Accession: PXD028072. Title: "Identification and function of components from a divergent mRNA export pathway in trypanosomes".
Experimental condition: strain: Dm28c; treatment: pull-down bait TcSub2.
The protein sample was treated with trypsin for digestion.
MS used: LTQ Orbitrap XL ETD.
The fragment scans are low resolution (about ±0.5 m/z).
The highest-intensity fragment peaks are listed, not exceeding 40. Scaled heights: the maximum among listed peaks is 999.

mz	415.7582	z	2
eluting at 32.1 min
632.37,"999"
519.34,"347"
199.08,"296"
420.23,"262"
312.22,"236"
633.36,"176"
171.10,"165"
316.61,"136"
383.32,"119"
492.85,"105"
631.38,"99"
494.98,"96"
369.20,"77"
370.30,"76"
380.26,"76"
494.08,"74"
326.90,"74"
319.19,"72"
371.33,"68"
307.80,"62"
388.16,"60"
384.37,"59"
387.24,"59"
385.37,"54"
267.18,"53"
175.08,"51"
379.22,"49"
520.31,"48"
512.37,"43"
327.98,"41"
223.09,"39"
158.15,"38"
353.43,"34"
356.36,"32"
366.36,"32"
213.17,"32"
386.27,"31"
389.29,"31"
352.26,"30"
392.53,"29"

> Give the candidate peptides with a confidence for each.
* VVIVTSGR | 99%

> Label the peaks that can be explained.
y1-17 158.15
a2 171.10
y1 175.08
b2 199.08
b3 312.22
y6^2+ 316.61
y3 319.19
a4 383.32
y4 420.23
b5 512.37
y5 519.34
y5 iso1 520.31
y6 632.37
y6 iso1 633.36